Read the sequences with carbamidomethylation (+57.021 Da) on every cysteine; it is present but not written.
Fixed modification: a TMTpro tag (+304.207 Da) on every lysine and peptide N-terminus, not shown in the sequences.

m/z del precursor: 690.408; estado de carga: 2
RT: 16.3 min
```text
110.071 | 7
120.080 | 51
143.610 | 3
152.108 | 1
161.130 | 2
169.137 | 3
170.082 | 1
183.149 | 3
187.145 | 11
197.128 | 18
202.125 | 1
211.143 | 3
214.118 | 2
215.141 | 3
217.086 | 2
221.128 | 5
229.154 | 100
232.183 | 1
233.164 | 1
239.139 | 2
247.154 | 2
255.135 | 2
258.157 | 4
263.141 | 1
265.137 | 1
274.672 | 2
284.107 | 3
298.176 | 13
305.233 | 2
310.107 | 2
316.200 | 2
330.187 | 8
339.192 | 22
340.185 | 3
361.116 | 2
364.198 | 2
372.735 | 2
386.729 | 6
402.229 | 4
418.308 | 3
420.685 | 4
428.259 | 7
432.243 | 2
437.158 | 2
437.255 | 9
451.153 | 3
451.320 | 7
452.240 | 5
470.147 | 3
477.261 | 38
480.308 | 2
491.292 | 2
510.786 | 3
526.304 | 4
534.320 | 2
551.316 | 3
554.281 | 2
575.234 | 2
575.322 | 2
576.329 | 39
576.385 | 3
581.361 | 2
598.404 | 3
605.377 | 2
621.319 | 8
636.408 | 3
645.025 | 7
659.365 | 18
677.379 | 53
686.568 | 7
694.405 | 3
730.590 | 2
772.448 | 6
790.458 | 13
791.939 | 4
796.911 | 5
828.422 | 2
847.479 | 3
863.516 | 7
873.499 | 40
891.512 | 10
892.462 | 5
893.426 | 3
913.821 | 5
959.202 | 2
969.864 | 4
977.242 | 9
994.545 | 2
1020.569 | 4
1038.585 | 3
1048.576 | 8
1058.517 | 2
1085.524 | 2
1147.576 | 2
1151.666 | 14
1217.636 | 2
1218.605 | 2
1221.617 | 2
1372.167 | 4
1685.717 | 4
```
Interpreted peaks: 229.154: y_2 +PL | 477.261: b_2 +GD | 576.329: b_3 +V | 677.379: b_4 +T | 790.458: b_5 +L | 891.512: b_6 +T | 1038.585: b_7 +F | 1151.666: b_8 +L | 211.143: y_2-H2O | 659.365: b_4-H2O | 772.448: b_5-H2O | 873.499: b_6-H2O | 1020.569: b_7-H2O | 863.516: a_6 | 187.145: int. TL-CO | 197.128: int. TL-H2O | 215.141: int. TL | 120.080: immonium F
Top hit: GDVTLTFLPL
Match confidence: confident
Modifications: only the fixed ones | Formula: C59[13C]7H107N11[15N]2O18 | Neutral mass: 1378.801 Da

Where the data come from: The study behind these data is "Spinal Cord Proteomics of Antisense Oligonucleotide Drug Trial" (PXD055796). The sample derives from Homo sapiens. The sample: run type: fraction series; material: spinal cord tissue; extract: high-pH reversed-phase peptide fraction; fraction: 06. Digestion was done with trypsin. Fragment spectra were generated by HCD and measured on Orbitrap Astral.